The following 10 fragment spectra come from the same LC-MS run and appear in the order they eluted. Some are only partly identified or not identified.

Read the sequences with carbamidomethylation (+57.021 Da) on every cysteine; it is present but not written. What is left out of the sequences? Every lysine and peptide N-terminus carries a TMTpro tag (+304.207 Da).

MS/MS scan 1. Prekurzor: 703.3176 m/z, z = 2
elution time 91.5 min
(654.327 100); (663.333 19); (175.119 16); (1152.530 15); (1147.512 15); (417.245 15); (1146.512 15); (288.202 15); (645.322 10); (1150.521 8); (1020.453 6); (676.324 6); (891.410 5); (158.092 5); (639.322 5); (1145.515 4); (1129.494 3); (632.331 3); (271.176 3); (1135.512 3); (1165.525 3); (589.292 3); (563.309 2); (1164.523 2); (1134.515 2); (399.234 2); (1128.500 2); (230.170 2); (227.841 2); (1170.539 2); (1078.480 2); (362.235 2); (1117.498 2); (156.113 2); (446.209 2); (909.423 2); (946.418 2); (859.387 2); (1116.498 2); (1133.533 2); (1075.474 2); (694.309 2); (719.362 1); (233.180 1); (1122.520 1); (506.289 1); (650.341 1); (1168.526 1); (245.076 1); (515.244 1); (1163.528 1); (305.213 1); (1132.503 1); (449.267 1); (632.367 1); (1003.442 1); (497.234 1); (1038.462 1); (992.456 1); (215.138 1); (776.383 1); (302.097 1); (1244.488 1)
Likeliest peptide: GSGGS[Phospho]SGDELR
Estimated confidence: 80%
Alternatives: GSGGSS[Phospho]GDELR 20%
The peaks do not settle the modification site.
Species: Homo sapiens
Fragment annotation (best match): 158.092 (y1-NH3), 175.119 (y1), 245.076 (internal DE), 271.176 (y2-NH3), 288.202 (y2), 302.097 (internal GDE), 305.213 (cleaved tag), 362.235 (b1), 399.234 (y3-H2O), 417.245 (y3), 449.267 (b2), 506.289 (b3), 515.244 (y4-NH3), 563.309 (b4), 589.292 (y5), 632.331 (b5-H3PO4), 654.327 (p-H3PO4++), 676.324 (y6), 694.309 (p-H2O++), 719.362 (b6-H3PO4), 776.383 (b7-H3PO4), 859.387 (y9-H3PO4), 891.410 (b8-H3PO4), 946.418 (y10-H3PO4), 1020.453 (b9-H3PO4), 1133.533 (b10-H3PO4)

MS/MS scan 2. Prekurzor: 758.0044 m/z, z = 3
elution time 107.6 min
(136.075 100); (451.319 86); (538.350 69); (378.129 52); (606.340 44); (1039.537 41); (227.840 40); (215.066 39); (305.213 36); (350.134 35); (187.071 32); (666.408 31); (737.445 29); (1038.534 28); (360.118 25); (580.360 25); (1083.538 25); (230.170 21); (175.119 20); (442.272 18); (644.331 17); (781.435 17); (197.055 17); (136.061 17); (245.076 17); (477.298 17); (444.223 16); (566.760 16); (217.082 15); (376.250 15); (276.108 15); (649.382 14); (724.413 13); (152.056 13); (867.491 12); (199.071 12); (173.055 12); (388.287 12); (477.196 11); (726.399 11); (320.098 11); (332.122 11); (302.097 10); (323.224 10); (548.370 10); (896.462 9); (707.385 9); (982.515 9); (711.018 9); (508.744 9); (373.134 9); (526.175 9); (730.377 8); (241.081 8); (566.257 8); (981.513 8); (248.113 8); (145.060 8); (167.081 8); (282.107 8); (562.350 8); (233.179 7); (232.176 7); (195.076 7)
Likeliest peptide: ATETT[Phospho]DEDEDGGSEK
Estimated confidence: 95%
Alternatives: ATET[Phospho]TDEDEDGGSEK 5%
The peaks do not settle the modification site.
Chemical formula: C76[13C]14H145N18[15N]4O43P; Precursor error: -0.5 ppm; Matched intensity: 23%; Species: Homo sapiens; Order not shown by the fragments: T5-E9, G12-S13
Fragment annotation (best match): 305.213 (cleaved tag), 376.250 (b1), 451.319 (y1), 477.298 (b2), 562.350 (y2-H2O), 580.360 (y2), 606.340 (b3), 649.382 (y3-H2O), 707.385 (b4), 724.413 (y4), 781.435 (y5), 896.462 (y6)

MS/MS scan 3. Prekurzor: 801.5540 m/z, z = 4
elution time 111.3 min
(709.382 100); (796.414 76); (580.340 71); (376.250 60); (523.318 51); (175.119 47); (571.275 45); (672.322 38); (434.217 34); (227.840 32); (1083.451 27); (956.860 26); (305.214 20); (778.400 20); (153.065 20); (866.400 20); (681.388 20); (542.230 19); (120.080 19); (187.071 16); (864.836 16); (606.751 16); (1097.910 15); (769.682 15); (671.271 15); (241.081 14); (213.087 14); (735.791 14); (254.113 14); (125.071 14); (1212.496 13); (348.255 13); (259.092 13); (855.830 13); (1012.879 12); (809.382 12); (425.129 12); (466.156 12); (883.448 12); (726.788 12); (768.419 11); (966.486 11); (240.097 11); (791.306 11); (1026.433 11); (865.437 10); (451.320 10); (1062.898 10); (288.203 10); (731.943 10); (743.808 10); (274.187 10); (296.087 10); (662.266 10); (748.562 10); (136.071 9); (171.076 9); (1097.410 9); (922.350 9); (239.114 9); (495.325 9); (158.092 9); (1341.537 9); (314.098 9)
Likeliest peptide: AFGESST[Phospho]ES[Phospho]DEEEEEGCGHTHCVR
Estimated confidence: 90%
Alternatives: AFGESS[Phospho]TES[Phospho]DEEEEEGCGHTHCVR 10%
The peaks do not settle the modification site.
Chemical formula: C115[13C]7H186N34[15N]2O57P2S2; Precursor error: +0.4 ppm; Matched intensity: 78%; Species: Homo sapiens; Order not shown by the fragments: T7-S9
Fragment annotation (best match): 120.080 (F immonium), 158.092 (y1-NH3), 175.119 (y1), 187.071 (internal GE), 239.114 (internal HT), 241.081 (internal EE-H2O), 259.092 (internal EE), 274.187 (y2), 305.214 (cleaved tag), 348.255 (a1), 376.250 (b1), 434.217 (y3), 495.325 (a2), 523.318 (b2), 542.230 (y9++), 571.275 (y4), 580.340 (b3), 606.751 (y10++), 662.266 (y11-H2O++), 671.271 (y11++), 672.322 (y5), 681.388 (a4), 709.382 (b4), 726.788 (y12-H2O++), 735.791 (y12++), 768.419 (a5), 778.400 (b5-H2O), 791.306 (y13-H2O++), 796.414 (b5), 809.382 (y6), 855.830 (y14-H2O++), 864.836 (y14++), 865.437 (b6-H2O), 866.400 (y7), 883.448 (b6), 922.350 (y15++), 956.860 (y16-H3PO4++), 966.486 (b7-H3PO4), 1026.433 (y8), 1083.451 (y9), 1212.496 (y10), 1341.537 (y11)

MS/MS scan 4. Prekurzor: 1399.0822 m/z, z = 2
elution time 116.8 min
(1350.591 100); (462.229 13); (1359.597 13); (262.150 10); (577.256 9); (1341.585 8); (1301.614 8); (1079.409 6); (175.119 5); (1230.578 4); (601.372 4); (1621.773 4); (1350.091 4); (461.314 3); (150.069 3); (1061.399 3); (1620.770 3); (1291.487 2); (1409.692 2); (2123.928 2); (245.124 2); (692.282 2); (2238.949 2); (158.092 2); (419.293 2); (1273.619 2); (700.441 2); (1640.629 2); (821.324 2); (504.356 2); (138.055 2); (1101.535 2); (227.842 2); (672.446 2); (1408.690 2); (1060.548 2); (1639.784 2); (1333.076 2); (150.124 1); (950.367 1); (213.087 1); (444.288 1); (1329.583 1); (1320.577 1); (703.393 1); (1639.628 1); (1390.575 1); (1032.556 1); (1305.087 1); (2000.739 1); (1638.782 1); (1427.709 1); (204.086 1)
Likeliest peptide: RAS[Phospho]VCAEAYNPDEEEDDAESR
Estimated confidence: 99%
Alternatives: none
Chemical formula: C103[13C]7H171N30[15N]2O49PS; Precursor error: -0.3 ppm; Matched intensity: 34%; Species: Homo sapiens; Order not shown by the fragments: A2-E7, A8-N10, P11-D12, A18-E19
Fragment annotation: 158.092 (y1-NH3), 175.119 (y1), 245.124 (y2-NH3), 262.150 (y2), 461.314 (b1), 462.229 (y4), 504.356 (a2), 577.256 (y5), 601.372 (b3-H3PO4), 692.282 (y6), 700.441 (b4-H3PO4), 821.324 (y7), 950.367 (y8), 1060.548 (b7-H3PO4), 1061.399 (y9-H2O), 1079.409 (y9), 1291.487 (y11), 1350.091 (p-H3PO4++), 1390.575 (p-NH3++), 1408.690 (b10-H3PO4), 1409.692 (b10-H3PO4 iso1), 1620.770 (b12-H3PO4), 1621.773 (b12-H3PO4 iso1), 1639.628 (y14), 1640.629 (y14 iso1)

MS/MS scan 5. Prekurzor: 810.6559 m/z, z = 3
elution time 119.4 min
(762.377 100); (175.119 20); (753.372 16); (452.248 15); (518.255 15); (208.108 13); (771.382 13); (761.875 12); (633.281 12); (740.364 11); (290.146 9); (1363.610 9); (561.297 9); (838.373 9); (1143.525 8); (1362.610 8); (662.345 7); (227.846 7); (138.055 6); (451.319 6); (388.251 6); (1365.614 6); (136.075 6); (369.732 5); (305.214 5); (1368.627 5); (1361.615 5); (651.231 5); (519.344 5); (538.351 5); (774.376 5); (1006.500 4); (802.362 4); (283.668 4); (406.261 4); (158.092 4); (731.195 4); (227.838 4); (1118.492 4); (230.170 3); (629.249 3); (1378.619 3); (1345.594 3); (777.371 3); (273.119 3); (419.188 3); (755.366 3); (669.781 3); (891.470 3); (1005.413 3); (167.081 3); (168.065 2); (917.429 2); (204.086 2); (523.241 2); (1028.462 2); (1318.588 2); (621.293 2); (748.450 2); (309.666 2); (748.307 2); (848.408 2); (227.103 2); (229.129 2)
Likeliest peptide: M[Oxidation]PCESS[Phospho]PPES[Phospho]ADTPTSTR
Estimated confidence: 75%
Alternatives: M[Oxidation]PCES[Phospho]SPPES[Phospho]ADTPTSTR 20%
The peaks do not settle the modification site.
Species: Homo sapiens
Fragment annotation (best match): 158.092 (y1-NH3), 175.119 (y1), 305.214 (cleaved tag), 452.248 (b1), 561.297 (y5), 662.345 (y6), 669.781 (y12++), 774.376 (b4-CH4SO), 777.371 (y7), 838.373 (b4), 848.408 (y8), 917.429 (y9-H3PO4), 1143.525 (y11-H3PO4)

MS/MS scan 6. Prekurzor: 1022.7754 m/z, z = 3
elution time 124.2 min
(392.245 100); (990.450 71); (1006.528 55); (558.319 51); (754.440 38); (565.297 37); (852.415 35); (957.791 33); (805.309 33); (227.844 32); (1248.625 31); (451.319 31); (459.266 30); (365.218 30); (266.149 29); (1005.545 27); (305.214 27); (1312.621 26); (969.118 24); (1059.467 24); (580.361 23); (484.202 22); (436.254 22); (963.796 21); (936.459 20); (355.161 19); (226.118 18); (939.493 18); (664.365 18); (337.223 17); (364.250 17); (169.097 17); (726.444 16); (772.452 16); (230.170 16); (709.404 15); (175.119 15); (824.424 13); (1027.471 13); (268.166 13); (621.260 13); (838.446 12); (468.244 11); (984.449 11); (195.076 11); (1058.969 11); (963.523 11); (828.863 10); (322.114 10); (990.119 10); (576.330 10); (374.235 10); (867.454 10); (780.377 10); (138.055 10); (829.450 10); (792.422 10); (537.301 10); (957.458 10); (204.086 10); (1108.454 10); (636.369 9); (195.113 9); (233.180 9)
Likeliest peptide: SPS[Phospho]PVPQEEHS[Phospho]DPEM[Oxidation]TEEEK
Estimated confidence: 90%
Alternatives: none
Chemical formula: C110[13C]14H196N26[15N]4O53P2S; Precursor error: -2.2 ppm; Matched intensity: 40%; Species: Homo sapiens; Order not shown by the fragments: P2-V5, P6-D12, P13-M15
Fragment annotation: 305.214 (cleaved tag), 355.161 (internal PQE), 364.250 (a1), 392.245 (b1), 451.319 (y1), 484.202 (internal PQEE), 558.319 (b3-H3PO4), 580.361 (y2), 621.260 (internal PQEEH), 709.404 (y3), 754.440 (b5-H3PO4), 824.424 (a5), 828.863 (b12-H3PO4++), 838.446 (y4), 852.415 (b5), 939.493 (y5), 990.119 (p-H3PO4+++), 1058.969 (y15-H3PO4++), 1059.467 (y15-H3PO4++ iso1), 1248.625 (y8-CH4SO), 1312.621 (y8)

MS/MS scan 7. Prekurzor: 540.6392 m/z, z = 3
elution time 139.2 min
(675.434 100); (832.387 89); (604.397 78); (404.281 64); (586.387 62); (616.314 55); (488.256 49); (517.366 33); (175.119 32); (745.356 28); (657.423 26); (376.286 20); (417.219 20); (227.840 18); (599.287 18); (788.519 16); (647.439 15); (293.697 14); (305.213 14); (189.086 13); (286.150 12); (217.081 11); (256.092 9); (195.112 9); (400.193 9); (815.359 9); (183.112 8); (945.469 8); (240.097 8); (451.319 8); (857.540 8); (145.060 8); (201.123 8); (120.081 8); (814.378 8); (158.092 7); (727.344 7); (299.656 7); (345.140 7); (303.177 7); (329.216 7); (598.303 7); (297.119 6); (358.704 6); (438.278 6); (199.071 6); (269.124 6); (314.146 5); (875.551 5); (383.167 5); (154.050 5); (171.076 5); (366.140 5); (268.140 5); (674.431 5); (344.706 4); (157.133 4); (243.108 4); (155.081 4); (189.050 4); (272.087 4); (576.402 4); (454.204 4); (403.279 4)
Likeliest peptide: VISALSEQANQR
Estimated confidence: 99%
Alternatives: none
Chemical formula: C62[13C]7H119N19[15N]2O23; Precursor error: -0.3 ppm; Matched intensity: 83%; Species: Homo sapiens; Order not shown by the fragments: none
Fragment annotation: 158.092 (y1-NH3), 175.119 (y1), 183.112 (internal IS-H2O), 189.086 (internal SE-CO), 199.071 (internal SE-H2O), 201.123 (internal IS), 217.081 (internal SE), 243.108 (internal NQ), 286.150 (y2-NH3), 303.177 (y2), 305.213 (cleaved tag), 314.146 (internal QAN), 345.140 (internal SEQ), 376.286 (a1), 400.193 (y3-NH3), 404.281 (b1), 417.219 (y3), 488.256 (y4), 517.366 (b2), 576.402 (a3), 586.387 (b3-H2O), 599.287 (y5-NH3), 604.397 (b3), 616.314 (y5), 647.439 (a4), 657.423 (b4-H2O), 675.434 (b4), 727.344 (y6-H2O), 745.356 (y6), 788.519 (b5), 814.378 (y7-H2O), 815.359 (y7-NH3), 832.387 (y7), 857.540 (b6-H2O), 875.551 (b6), 945.469 (y8)

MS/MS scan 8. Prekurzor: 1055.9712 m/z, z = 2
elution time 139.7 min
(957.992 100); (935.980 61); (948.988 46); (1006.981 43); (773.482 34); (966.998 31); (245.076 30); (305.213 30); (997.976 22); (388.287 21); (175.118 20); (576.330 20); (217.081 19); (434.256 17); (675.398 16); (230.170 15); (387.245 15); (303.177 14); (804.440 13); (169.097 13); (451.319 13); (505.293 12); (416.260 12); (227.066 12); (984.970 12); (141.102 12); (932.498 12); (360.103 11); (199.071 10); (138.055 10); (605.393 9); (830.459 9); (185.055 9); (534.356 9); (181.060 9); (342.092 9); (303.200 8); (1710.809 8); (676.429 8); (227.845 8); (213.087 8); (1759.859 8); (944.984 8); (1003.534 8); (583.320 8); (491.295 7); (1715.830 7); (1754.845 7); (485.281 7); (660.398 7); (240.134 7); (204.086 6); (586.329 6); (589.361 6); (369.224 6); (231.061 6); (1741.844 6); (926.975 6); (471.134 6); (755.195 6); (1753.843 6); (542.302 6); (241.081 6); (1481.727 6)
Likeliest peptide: EAAVEQAQS[Phospho]ETS[Phospho]LGAR
Estimated confidence: 95%
Alternatives: none
Chemical formula: C74[13C]7H138N22[15N]2O37P2; Precursor error: -1.3 ppm; Matched intensity: 24%; Species: Homo sapiens; Order not shown by the fragments: Q8-S12, G14-A15
Fragment annotation: 175.118 (y1), 303.177 (y3), 305.213 (cleaved tag), 416.260 (y4), 434.256 (b1), 485.281 (y5-H3PO4), 505.293 (b2), 576.330 (b3), 586.329 (y6-H3PO4), 675.398 (b4), 804.440 (b5), 932.498 (b6), 1003.534 (b7), 1006.981 (p-H3PO4++)

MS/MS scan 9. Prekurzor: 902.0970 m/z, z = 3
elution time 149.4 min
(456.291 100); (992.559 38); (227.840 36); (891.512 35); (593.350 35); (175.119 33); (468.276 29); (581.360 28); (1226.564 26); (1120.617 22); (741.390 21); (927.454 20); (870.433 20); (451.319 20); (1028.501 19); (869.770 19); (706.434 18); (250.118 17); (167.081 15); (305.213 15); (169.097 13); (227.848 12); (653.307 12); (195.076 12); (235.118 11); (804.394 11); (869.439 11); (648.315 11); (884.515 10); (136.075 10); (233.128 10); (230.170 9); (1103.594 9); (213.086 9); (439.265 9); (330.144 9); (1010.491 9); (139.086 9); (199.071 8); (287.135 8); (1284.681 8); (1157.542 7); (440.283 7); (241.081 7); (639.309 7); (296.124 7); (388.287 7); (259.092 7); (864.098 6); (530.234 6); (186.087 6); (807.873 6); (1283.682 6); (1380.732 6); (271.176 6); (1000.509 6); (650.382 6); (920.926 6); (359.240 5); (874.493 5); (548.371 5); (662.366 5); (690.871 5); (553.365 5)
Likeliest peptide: YLCEGTES[Phospho]PYQTGQLHPAIR
Estimated confidence: 99%
Alternatives: none
Chemical formula: C109[13C]7H180N29[15N]2O39PS; Precursor error: +0.1 ppm; Matched intensity: 69%; Species: Homo sapiens; Order not shown by the fragments: G13-Q14, A18-I19
Fragment annotation: 136.075 (Y immonium), 169.097 (internal PA), 175.119 (y1), 186.087 (internal GQ), 235.118 (internal HP), 271.176 (y2-NH3), 287.135 (internal QTG), 305.213 (cleaved tag), 359.240 (y3), 439.265 (y4-NH3), 440.283 (a1), 456.291 (y4), 468.276 (b1), 553.365 (a2), 581.360 (b2), 593.350 (y5), 690.871 (y12++), 706.434 (y6), 741.390 (b3), 869.439 (p-H3PO4+++), 869.770 (p-H3PO4+++ iso1), 870.433 (b4), 874.493 (y8-NH3), 891.512 (y8), 927.454 (b5), 992.559 (y9), 1000.509 (a6), 1010.491 (b6-H2O), 1028.501 (b6), 1103.594 (y10-NH3), 1120.617 (y10), 1157.542 (b7), 1226.564 (b8-H3PO4), 1283.682 (y11), 1284.681 (y11 iso1), 1380.732 (y12)

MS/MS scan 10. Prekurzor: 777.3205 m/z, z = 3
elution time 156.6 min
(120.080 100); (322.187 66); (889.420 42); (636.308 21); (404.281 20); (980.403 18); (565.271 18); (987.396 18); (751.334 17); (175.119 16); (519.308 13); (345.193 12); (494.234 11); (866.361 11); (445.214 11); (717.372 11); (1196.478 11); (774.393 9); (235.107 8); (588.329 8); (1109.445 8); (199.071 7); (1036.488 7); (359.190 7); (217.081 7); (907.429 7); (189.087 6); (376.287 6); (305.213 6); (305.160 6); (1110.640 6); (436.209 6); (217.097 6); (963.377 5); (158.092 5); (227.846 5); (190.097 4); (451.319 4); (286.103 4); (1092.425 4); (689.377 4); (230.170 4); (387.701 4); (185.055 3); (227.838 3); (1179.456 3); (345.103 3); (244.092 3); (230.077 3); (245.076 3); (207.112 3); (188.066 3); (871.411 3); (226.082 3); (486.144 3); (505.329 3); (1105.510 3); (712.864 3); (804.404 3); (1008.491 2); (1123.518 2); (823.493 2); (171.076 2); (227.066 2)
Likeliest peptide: VDS[Phospho]EGDFSENDDAAGDFR
Estimated confidence: 99%
Alternatives: none
Chemical formula: C87[13C]7H138N23[15N]2O42P; Precursor error: +2.2 ppm; Matched intensity: 82%; Species: Homo sapiens; Order not shown by the fragments: S3-D6, G15-D16
Fragment annotation: 120.080 (F immonium), 158.092 (y1-NH3), 175.119 (y1), 189.087 (internal SE-CO), 199.071 (internal SE-H2O), 207.112 (internal FS-CO), 217.081 (internal SE), 217.097 (internal FS-H2O), 226.082 (internal EN-H2O), 230.077 (internal ND), 235.107 (internal FS), 244.092 (internal EN), 305.160 (y2-NH3), 305.213 (cleaved tag), 322.187 (y2), 345.103 (internal NDD), 376.287 (a1), 404.281 (b1), 494.234 (y4), 519.308 (b2), 565.271 (y5), 588.329 (b3-H3PO4), 636.308 (y6), 717.372 (b4-H3PO4), 751.334 (y7), 774.393 (b5-H3PO4), 866.361 (y8), 889.420 (b6-H3PO4), 963.377 (y9-NH3), 980.403 (y9), 987.396 (b6), 1036.488 (b7-H3PO4), 1092.425 (y10-NH3), 1109.445 (y10), 1123.518 (b8-H3PO4), 1179.456 (y11-NH3), 1196.478 (y11)

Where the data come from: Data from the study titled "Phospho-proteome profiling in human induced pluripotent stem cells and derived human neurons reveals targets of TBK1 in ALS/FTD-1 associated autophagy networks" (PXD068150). The sample analysed here came from Homo sapiens. The study identifies TBK1 phosphorylation targets linked to ALS/FTD by comparing isogenic induced pluripotent stem cell lines with different TBK1 genotypes, both as proliferating stem cells and as induced excitatory neurons. Samples were multiplexed with TMTpro 18-plex labels and analysed by phosphoproteomics normalised to protein abundance. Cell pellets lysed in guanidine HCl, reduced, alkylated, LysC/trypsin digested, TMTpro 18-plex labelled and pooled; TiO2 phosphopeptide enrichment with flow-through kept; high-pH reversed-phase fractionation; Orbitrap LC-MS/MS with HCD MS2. Sample conditions: method: TMTpro 18-plex, Orbitrap HCD MS2. enzyme=trypsin. The fragments were produced by HCD.